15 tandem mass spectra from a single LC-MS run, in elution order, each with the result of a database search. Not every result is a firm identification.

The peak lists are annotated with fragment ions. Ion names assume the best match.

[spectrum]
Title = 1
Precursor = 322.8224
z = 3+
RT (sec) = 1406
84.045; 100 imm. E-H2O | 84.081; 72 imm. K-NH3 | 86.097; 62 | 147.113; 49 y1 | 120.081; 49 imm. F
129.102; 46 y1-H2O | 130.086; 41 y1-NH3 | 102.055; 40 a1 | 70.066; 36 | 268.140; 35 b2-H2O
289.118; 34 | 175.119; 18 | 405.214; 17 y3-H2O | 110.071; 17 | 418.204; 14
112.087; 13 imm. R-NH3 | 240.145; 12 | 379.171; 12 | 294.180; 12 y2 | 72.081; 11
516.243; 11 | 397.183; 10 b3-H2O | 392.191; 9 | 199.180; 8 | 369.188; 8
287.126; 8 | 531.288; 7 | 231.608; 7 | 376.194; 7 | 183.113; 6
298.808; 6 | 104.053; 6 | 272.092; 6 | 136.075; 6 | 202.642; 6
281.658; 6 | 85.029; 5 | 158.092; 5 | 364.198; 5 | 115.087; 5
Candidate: EREEEFK (confidence 85%)
Modifications: none
Precursor mass error: -0.1 ppm
Intensity explained: 58%
Taxon: Mus musculus

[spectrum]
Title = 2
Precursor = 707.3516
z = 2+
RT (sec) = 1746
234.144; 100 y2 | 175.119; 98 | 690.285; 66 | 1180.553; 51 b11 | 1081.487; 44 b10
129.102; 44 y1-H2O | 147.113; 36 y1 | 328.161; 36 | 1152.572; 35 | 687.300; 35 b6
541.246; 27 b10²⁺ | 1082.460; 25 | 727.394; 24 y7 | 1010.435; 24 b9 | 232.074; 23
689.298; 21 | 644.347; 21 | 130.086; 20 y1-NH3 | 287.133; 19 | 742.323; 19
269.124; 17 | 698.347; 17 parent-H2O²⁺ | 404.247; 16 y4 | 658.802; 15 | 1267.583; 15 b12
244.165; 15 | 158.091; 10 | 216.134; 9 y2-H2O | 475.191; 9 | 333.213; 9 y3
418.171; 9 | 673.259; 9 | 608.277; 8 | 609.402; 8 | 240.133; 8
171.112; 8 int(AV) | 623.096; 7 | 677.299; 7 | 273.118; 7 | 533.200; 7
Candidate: GSEQERPPEAVSK (confidence 90%)
Modifications: none
Precursor mass error: -0.7 ppm
Intensity explained: 49%
Taxon: Mus musculus

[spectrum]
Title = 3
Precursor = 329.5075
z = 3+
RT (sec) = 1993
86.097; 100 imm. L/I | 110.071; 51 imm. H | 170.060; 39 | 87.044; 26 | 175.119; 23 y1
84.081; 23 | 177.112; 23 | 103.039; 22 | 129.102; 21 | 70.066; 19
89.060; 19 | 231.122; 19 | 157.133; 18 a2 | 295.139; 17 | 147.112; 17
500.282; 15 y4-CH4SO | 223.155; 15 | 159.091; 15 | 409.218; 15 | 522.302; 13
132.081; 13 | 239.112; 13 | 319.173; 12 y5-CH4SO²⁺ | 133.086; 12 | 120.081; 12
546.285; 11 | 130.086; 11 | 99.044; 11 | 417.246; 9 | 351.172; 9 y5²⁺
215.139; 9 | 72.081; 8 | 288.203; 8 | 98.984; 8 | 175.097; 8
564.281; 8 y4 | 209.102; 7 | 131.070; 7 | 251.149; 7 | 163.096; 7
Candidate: ALTHLEM(ox)R (confidence 90%)
Modifications: oxidation on M7
Precursor mass error: -0.8 ppm
Intensity explained: 34%
Taxon: Mus musculus

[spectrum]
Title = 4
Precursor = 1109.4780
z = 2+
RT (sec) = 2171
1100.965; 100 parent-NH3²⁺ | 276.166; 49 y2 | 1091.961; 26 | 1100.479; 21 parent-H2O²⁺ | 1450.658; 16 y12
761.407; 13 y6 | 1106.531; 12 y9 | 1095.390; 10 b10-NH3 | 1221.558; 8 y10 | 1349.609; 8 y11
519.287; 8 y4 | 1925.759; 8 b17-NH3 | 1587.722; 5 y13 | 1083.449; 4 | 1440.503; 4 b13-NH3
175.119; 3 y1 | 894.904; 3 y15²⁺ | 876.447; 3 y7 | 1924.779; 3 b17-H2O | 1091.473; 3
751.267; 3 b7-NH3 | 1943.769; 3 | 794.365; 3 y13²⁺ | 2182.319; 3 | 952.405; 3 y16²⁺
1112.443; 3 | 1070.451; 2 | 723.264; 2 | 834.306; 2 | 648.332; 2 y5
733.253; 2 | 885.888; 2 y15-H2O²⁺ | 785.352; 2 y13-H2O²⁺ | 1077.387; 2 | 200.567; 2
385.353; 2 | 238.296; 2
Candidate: QGEDNSHTQDTEDLEKDTR (confidence 99%)
Modifications: none
Precursor mass error: -0.1 ppm
Intensity explained: 83%
Taxon: Mus musculus

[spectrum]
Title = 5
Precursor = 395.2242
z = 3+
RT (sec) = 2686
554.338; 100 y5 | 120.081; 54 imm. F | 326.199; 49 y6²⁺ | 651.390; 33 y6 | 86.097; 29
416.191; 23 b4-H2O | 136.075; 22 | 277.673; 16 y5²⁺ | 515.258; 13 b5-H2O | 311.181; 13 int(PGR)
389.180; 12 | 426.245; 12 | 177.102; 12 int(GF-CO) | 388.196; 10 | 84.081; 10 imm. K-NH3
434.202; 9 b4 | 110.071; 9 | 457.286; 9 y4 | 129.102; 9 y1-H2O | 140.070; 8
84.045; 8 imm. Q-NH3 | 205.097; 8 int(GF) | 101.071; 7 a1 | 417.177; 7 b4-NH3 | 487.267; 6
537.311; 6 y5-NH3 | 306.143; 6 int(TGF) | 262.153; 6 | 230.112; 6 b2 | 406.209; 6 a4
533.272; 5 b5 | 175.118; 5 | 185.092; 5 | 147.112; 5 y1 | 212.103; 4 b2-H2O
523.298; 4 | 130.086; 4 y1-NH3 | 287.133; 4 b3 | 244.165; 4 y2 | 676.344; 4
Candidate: QTGFVPPGRPK (confidence 99%)
Modifications: none
Precursor mass error: -0.1 ppm
Intensity explained: 76%
Taxon: Mus musculus

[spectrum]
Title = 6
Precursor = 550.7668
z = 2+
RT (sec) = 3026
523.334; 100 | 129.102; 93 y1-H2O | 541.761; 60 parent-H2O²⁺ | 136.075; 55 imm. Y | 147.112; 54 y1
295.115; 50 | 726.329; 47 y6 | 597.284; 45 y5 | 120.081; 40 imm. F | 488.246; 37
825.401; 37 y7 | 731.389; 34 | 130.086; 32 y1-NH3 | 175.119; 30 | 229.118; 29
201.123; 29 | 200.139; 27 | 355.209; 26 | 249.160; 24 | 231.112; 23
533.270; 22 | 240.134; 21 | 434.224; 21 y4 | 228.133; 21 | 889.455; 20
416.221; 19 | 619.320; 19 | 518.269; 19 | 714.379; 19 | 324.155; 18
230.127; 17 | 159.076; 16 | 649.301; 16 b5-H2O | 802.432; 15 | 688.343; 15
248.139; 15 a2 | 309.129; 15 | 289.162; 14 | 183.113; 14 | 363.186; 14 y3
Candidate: QFVEYASEK (confidence 99%)
Modifications: none
Precursor mass error: +0.4 ppm
Intensity explained: 43%
Taxon: Mus musculus

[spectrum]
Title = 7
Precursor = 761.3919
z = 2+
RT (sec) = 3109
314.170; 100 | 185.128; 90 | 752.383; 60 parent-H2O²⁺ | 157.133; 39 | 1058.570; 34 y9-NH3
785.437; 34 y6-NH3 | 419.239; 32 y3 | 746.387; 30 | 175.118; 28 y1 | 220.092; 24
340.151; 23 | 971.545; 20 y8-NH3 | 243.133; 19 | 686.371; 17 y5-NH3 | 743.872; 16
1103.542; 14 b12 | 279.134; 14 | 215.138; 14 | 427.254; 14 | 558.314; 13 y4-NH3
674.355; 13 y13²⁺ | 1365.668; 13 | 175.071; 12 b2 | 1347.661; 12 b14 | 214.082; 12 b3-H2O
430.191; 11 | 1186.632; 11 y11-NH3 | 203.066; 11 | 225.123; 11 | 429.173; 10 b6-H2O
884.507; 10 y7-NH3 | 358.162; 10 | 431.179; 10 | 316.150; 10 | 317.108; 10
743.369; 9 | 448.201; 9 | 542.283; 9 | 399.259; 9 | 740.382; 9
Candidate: SSGSGASSVVQRPFR (confidence 60%)

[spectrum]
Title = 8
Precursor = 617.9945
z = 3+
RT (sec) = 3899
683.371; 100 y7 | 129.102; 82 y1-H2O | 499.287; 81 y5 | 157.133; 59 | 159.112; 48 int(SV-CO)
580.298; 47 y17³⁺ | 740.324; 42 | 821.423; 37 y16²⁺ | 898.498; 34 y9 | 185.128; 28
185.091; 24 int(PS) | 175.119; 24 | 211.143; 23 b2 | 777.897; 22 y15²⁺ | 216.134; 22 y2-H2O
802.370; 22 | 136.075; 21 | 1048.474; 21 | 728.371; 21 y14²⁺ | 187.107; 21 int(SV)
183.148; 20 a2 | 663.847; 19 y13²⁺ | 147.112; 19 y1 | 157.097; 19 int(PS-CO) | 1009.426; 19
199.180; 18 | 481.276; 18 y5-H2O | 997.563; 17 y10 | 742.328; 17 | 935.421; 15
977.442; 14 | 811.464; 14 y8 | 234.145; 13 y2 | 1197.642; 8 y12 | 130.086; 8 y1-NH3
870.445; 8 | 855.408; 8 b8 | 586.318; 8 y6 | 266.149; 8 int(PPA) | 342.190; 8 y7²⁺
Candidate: LPSVEEAEVSKPSPPASK (confidence 99%)
Modifications: none
Precursor mass error: -0.5 ppm
Intensity explained: 71%
Taxon: Mus musculus

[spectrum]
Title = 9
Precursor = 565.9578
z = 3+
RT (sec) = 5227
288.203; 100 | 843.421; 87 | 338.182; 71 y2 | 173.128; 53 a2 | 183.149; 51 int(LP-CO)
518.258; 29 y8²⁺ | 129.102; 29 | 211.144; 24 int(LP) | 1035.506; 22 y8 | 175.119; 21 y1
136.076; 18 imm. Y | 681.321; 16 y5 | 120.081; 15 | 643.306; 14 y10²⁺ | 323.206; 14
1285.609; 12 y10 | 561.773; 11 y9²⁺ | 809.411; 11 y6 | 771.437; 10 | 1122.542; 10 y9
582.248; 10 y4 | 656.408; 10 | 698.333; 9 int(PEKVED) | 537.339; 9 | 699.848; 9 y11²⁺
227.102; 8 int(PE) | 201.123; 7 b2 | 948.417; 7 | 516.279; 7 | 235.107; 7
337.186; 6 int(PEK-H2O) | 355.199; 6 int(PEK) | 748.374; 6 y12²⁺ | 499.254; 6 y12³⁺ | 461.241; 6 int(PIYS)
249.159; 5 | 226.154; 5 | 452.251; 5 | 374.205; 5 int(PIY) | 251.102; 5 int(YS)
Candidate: SLPIYSPEKVEDYR (confidence 99%)
Modifications: none
Precursor mass error: +0.0 ppm
Intensity explained: 59%
Taxon: Mus musculus

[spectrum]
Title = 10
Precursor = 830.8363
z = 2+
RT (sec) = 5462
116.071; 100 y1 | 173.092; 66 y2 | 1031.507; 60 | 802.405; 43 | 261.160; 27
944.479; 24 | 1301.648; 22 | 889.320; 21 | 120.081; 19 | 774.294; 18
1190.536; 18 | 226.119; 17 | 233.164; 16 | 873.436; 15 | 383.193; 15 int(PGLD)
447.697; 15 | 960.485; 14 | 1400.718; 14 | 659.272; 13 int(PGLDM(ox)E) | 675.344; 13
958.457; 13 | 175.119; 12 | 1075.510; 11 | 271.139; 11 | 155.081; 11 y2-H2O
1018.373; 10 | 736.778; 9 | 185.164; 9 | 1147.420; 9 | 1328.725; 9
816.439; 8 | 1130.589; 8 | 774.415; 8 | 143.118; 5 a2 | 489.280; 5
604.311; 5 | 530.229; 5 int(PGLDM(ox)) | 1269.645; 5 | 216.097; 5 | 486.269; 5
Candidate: GIPGLDM(ox)EDDEEGGGGP (confidence 60%)

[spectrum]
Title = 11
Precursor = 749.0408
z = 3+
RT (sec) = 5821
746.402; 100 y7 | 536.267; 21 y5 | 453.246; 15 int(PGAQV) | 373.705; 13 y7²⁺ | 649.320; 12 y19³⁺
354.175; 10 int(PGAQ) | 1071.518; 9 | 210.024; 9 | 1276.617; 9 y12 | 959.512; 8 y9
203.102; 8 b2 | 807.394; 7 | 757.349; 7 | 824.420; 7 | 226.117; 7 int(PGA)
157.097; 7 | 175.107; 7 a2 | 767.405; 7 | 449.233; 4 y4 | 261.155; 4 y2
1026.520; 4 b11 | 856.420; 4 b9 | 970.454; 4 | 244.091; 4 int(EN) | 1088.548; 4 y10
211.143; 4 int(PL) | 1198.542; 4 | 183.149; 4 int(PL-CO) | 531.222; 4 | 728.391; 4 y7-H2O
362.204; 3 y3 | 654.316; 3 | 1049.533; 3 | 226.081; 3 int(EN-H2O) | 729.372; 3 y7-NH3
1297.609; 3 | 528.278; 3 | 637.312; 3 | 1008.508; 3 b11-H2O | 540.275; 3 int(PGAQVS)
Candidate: TTPGAQVSNLGMENVPLSSTNK (confidence 99%)
Modifications: none
Precursor mass error: -2.2 ppm
Intensity explained: 77%
Taxon: Mus musculus

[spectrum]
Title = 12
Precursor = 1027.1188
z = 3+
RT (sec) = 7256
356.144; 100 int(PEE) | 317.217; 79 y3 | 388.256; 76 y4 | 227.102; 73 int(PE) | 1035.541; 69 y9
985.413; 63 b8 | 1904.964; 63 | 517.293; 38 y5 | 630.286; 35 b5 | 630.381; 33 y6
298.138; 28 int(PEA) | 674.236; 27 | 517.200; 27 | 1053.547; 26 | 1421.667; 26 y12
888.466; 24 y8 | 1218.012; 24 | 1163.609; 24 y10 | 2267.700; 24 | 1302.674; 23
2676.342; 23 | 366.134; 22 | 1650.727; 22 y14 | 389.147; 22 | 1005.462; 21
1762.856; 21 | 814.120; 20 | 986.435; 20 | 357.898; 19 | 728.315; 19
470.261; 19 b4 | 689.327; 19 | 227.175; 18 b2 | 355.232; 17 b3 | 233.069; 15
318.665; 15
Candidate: ILQDC(cam)PEEPEAM(ox)NDEEQFEEIEAIGK (confidence 99%)
Modifications: carbamidomethylation on C5 and oxidation on M12
Precursor mass error: +0.8 ppm
Intensity explained: 62%
Taxon: Mus musculus

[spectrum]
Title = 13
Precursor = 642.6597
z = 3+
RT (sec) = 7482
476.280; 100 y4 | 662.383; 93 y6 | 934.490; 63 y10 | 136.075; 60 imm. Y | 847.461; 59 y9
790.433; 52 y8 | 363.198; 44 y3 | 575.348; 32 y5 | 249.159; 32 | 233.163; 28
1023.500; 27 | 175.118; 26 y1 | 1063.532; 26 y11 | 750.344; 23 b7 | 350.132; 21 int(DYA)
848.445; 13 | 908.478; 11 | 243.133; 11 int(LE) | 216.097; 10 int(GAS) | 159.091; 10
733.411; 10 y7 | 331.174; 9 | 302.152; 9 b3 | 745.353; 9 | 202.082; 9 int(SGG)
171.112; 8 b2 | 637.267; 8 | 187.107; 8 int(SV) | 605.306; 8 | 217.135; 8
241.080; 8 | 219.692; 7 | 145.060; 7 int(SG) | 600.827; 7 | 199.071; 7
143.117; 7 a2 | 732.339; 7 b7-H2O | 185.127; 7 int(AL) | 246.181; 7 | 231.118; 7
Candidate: IGMVDYALESGGASVISTR (confidence 99%)
Modifications: none
Precursor mass error: +0.4 ppm
Intensity explained: 77%

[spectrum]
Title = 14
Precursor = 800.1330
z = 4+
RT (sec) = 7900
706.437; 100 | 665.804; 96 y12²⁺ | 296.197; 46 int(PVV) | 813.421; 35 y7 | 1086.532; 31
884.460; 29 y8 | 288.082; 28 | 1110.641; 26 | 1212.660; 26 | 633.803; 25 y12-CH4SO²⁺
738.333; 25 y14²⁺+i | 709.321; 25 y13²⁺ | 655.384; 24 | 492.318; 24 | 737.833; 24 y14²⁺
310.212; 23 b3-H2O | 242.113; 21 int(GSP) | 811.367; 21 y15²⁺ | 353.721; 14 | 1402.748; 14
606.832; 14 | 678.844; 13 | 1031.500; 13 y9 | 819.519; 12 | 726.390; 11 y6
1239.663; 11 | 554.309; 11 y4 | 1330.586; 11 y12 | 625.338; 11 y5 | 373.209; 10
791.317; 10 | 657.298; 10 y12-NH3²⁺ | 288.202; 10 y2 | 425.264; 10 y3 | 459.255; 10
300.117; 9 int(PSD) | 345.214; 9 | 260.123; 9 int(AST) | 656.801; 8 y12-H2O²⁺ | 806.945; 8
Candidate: LTIPVVYPDGTEQYFGSPSDM(ox)ASTAEHIR (confidence 90%)
Modifications: oxidation on M21
Precursor mass error: +0.2 ppm
Intensity explained: 56%
Taxon: Mus musculus

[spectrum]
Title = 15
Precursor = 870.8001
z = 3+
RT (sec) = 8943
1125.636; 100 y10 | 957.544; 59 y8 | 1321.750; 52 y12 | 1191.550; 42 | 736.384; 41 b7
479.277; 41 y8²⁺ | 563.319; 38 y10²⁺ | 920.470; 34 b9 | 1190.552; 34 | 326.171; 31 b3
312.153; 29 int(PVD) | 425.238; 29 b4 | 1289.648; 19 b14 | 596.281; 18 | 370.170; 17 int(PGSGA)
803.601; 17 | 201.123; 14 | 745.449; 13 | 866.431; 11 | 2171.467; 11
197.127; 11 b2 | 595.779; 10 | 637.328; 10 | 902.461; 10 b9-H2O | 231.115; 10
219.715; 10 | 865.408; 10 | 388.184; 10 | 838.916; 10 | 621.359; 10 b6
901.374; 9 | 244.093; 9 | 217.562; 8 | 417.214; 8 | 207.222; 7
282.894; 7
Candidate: VPEVPVDPSPGSGAPVPAPDLLMQIK (confidence 90%)
Modifications: none
Precursor mass error: +0.4 ppm
Intensity explained: 65%

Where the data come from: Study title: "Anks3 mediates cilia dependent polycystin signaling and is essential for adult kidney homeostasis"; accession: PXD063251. Sample: Mus musculus. The study asks how Anks3 mediates cilia-dependent polycystin signaling in the kidney. Anks3 was immunoprecipitated from primary kidney cell cultures of an inducible Pkd1 conditional mouse line, with (Pkd1 knockout) or without (wild type) in vitro doxycycline induction, three mice each. The Anks3 interactors and phosphorylation changes were compared by label-free proteomics. Sample details: strain: Pkd1 flox/flox; Pax8rtTA; TetOCre; material: primary kidney cell culture; extract: anti-Anks3 immunoprecipitate, 75 kDa gel band. Protein cleavage by trypsin. Instrument of acquisition: Q Exactive Plus.